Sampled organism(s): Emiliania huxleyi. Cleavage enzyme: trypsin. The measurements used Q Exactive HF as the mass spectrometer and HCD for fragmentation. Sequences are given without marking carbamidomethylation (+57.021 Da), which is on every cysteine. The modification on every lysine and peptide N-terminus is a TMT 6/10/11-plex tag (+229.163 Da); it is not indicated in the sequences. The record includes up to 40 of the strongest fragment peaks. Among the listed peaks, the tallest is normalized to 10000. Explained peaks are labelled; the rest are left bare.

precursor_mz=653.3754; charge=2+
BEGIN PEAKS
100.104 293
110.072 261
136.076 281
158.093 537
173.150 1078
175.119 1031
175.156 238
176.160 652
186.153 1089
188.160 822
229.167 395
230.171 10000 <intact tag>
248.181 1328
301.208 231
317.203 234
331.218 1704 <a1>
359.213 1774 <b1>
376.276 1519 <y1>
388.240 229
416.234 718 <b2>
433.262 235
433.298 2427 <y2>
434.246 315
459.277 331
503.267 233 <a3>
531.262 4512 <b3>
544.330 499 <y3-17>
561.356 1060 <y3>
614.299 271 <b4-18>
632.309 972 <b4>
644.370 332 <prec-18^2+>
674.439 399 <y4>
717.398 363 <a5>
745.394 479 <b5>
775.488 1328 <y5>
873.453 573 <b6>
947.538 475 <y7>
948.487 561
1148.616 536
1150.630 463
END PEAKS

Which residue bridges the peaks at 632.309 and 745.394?
Delta = 113.085; match: leucine or isoleucine (L/I) (residue mass 113.084).

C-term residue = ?
K = lysine.

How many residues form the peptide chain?
It contains 8 residues.

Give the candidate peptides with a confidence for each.
EGDTLQGK
Reliability: 0.99

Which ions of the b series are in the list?
b1, b2, b3, b4, b5 and b6.

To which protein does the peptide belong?
H(+)-exporting diphosphatase (EMIHUDRAFT_439740, R1DXH8), residues 349 to 356; it is shared, with other genes numbering 1.

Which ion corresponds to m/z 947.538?
That peak, m/z 947.538, is y7: the last 7 residues (GDTLQGK), charge 1+.

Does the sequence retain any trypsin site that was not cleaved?
No site was missed.